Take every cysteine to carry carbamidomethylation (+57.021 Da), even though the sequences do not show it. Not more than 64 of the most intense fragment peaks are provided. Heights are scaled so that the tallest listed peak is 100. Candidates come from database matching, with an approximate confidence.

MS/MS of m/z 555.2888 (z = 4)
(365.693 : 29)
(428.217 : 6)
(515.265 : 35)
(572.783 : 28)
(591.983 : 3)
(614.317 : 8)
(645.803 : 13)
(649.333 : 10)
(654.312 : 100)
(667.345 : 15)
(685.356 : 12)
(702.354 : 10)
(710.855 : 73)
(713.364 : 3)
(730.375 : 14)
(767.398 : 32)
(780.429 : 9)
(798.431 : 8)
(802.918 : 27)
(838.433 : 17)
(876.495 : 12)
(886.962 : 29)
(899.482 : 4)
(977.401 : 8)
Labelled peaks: 654.31 y10(2+), 710.86 y11(2+), 515.27 y8(2+), 767.40 y12(2+), 365.69 y5(2+), 886.96 b17(2+), 572.78 y9(2+), 802.92 y13(2+), 838.43 y14(2+), 667.35 b8-H2O, 730.38 y5, 645.80 y10-NH3(2+), 685.36 b8, 702.35 y19(3+), 780.43 b9-H2O, 798.43 b9, 614.32 b7, 428.22 b5-H2O
Candidates:
1) IGSTSPAALLYDALDHFDRR	0.99
Share of listed intensity explained: 92%
Backbone bonds with an ion: 10 of 19
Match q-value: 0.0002
Measured neutral mass: 2217.126 Da
Residues the ladder does not order: G2-P6, A13-D15, H16-F17, D18-R20

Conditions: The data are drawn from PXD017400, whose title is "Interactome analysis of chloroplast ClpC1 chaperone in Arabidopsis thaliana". Source organism: Arabidopsis thaliana. The sample: material: rosette leaf, StrepTactin affinity eluate. Digestion of the proteins employed trypsin. The measurements were made on Q Exactive.